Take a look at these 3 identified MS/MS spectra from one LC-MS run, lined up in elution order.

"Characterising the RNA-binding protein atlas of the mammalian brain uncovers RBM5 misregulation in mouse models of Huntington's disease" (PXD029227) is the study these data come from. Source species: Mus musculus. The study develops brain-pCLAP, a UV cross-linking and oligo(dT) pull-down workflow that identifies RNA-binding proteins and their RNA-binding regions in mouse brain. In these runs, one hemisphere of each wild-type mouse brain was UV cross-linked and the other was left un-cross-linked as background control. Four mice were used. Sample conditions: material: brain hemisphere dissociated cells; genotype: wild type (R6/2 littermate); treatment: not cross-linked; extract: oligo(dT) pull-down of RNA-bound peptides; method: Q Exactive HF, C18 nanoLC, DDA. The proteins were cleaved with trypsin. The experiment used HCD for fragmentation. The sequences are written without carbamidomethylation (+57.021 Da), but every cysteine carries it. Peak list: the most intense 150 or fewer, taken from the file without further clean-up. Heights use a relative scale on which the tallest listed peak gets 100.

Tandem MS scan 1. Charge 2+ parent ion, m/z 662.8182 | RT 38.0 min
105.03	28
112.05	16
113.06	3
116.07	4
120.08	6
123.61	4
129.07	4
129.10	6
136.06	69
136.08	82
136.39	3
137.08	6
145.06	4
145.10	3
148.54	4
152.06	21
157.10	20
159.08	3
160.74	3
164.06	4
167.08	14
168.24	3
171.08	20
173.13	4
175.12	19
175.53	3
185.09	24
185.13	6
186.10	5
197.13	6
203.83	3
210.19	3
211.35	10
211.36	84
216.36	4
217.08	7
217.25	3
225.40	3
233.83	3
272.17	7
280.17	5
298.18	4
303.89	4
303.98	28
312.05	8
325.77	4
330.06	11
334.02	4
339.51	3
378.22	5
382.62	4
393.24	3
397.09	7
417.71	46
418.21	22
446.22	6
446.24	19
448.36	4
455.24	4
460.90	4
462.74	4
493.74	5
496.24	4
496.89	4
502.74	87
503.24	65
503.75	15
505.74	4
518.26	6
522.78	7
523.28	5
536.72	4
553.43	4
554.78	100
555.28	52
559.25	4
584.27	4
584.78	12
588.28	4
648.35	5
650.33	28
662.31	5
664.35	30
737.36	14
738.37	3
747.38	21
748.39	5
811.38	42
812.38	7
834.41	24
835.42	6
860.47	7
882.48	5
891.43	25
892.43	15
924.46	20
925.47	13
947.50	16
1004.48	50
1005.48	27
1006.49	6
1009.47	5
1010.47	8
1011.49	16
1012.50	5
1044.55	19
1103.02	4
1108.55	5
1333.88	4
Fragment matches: 175.12 y1; 217.08 b2; 462.74 y8++; 496.24 b5-H2O; 522.78 y10-CH4SO++; 523.28 y10-CH4SO++ 13C; 554.78 y10++; 555.28 y10++ 13C; 648.35 y6; 747.38 y7-CH4SO; 748.39 y7-CH4SO 13C; 811.38 y7; 812.38 y7 13C; 860.47 y8-CH4SO; 924.46 y8; 925.47 y8 13C; 947.50 y9-CH4SO; 1011.49 y9; 1012.50 y9 13C; 1044.55 y10-CH4SO; 1108.55 y10
Best hit: TDPSIM[Dioxidation]GGM[Oxidation]IVR (90%)
Mods: dioxidation on M6 and oxidation on M9 | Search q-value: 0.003 | Neutral mass: 1323.622 Da

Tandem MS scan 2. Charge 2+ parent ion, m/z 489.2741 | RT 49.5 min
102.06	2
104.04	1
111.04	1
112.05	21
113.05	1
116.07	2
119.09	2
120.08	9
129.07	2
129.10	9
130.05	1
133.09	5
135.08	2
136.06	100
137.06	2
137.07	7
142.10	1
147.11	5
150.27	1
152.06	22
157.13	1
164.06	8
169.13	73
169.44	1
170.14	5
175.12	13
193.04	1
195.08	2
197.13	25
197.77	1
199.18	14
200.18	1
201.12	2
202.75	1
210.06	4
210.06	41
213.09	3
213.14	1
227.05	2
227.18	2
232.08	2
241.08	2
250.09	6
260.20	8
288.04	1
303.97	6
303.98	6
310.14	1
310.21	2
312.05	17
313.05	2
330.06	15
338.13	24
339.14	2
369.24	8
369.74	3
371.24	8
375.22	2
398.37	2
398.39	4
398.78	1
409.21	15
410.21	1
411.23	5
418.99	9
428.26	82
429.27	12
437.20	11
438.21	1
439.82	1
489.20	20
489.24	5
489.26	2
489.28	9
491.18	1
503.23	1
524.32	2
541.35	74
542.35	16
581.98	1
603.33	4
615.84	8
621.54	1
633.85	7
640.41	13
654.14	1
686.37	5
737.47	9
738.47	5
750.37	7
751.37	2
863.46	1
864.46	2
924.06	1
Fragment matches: 129.10 y1-H2O; 147.11 y1; 199.18 a2; 200.18 a2 13C; 227.18 b2; 260.20 y2; 310.21 b3-CH4SO; 375.22 y3; 603.33 y5; 686.37 y6-CH4SO; 750.37 y6; 751.37 y6 13C; 863.46 y7; 864.46 y7 13C
Best hit: LLM[Oxidation]DIDLK picked at isotope +1 (85%)
Mods: oxidation on M3 | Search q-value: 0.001 | Neutral mass: 976.534 Da (M+1 peak)

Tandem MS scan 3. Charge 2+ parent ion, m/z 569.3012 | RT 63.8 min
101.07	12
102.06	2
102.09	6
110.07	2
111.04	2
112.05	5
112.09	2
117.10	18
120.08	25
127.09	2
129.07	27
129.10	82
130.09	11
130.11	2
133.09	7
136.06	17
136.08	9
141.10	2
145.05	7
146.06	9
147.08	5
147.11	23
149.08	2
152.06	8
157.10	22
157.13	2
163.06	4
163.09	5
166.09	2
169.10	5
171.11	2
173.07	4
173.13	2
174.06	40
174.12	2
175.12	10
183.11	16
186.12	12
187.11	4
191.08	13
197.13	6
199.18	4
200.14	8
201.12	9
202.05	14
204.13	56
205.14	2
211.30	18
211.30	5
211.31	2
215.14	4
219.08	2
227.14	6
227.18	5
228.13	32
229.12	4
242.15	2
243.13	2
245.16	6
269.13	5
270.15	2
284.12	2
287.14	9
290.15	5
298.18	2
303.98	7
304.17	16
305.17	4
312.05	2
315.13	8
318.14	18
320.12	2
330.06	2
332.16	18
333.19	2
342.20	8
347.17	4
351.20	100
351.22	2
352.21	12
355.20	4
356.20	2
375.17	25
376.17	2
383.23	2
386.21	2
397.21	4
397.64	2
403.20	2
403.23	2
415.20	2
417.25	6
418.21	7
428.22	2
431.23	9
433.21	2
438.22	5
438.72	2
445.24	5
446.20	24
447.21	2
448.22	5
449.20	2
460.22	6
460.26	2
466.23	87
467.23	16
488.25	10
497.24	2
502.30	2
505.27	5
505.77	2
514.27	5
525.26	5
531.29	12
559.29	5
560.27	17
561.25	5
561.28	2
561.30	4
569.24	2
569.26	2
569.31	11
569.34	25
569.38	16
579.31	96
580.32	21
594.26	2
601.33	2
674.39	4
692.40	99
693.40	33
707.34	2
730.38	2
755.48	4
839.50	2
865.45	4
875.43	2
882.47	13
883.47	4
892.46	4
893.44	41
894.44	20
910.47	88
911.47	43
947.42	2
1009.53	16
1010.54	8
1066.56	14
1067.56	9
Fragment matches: 101.07 a2; 120.08 Imm-F; 129.07 b2; 129.10 y1-H2O; 130.09 y1-NH3; 130.11 y1-H2O 13C; 147.11 y1; 157.10 int(GV); 186.12 y2-H2O; 187.11 y2-NH3; 199.18 int(LI-CO); 200.14 a3; 201.12 int(ID-CO); 204.13 y2; 205.14 y2 13C; 227.18 int(LI); 228.13 b3; 229.12 int(ID); 290.15 int(VW[Dioxidation]-CO); 304.17 int(W[Dioxidation]L-CO); 305.17 int(W[Dioxidation]L-CO) 13C; 318.14 int(VW[Dioxidation]); 320.12 int(DFG); 332.16 int(W[Dioxidation]L); 333.19 y3-H2O; 342.20 int(LID); 351.20 y3; 352.21 y3 13C; 375.17 int(GVW[Dioxidation]); 376.17 int(GVW[Dioxidation]) 13C; 418.21 a4; 431.23 int(VW[Dioxidation]L); 433.21 int(IDFG); 445.24 int(W[Dioxidation]LI); 446.20 b4; 447.21 b4 13C; 448.22 y4-H2O; 449.20 y4-NH3; 466.23 y4; 467.23 y4 13C; 488.25 int(GVW[Dioxidation]L); 505.27 y8++; 505.77 y8++ 13C; 531.29 a5; 559.29 b5; 560.27 int(W[Dioxidation]LID); 561.28 int(W[Dioxidation]LID) 13C; 561.30 y5-H2O; 579.31 y5; 580.32 y5 13C; 674.39 y6-H2O; 692.40 y6; 693.40 y6 13C; 892.46 y7-H2O; 893.44 y7-NH3; 894.44 y7-NH3 13C; 910.47 y7; 911.47 y7 13C; 1009.53 y8; 1010.54 y8 13C; 1066.56 y9; 1067.56 y9 13C
Best hit: AGVW[Dioxidation]LIDFGK (90%)
Mods: dioxidation on W4 | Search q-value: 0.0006 | Neutral mass: 1136.588 Da